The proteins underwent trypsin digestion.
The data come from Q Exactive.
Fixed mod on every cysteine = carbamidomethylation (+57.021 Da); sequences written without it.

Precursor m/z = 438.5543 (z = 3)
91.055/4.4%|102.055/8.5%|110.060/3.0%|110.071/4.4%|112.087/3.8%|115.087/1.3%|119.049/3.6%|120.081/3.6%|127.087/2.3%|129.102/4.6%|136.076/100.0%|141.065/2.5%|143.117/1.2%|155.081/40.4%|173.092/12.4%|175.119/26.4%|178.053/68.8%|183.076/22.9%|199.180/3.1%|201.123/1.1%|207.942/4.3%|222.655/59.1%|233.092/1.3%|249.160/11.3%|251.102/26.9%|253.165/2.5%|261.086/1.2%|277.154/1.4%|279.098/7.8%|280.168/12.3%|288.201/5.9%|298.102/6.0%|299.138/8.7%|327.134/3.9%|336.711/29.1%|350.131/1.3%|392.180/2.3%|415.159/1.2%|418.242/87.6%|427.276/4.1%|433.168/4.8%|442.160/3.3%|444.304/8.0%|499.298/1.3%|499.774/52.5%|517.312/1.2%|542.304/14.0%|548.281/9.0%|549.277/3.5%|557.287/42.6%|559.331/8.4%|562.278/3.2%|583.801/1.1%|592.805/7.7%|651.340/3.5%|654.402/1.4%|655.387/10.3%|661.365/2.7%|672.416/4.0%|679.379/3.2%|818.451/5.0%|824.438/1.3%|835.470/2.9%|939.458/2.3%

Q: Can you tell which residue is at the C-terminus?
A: Arginine, i.e. R.

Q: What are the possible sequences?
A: EADYYIDLRR 99%

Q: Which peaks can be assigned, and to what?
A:
y1 175.119
y3 444.304
y3++ 222.655
y4 559.331
y4++ 280.168
y5 672.416
y5++ 336.711
y6 835.470
y6++ 418.242
y7++ 499.774
y8++ 557.287
y9++ 592.805
y3-NH3 427.276
y4-NH3 542.304
y5-H2O 654.402
y5-NH3 655.387
y6-NH3 818.451
y8-H2O++ 548.281
y9-H2O++ 583.801
b2-H2O 183.076
b3-H2O 298.102
a1 102.055
a2 173.092
internal YI-CO 249.160
internal DY-CO 251.102
internal YI 277.154
internal DY 279.098
internal YY-CO 299.138
internal YY 327.134
internal ADY 350.131
internal YID 392.180
internal DYY 442.160
imm(R-NH3) 112.087
imm(Y) 136.076

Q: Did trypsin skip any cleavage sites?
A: Yes: after R9 (1 in all).

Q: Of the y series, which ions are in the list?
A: y1, y3, y4, y5, y6, y7, y8 and y9.

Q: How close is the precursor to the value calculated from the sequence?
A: theoretical_mz=438.5543; error=-0.1 ppm.

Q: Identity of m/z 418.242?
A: Peak at m/z 418.242, assigned y6++: the last 6 residues (YIDLRR), charge 2+.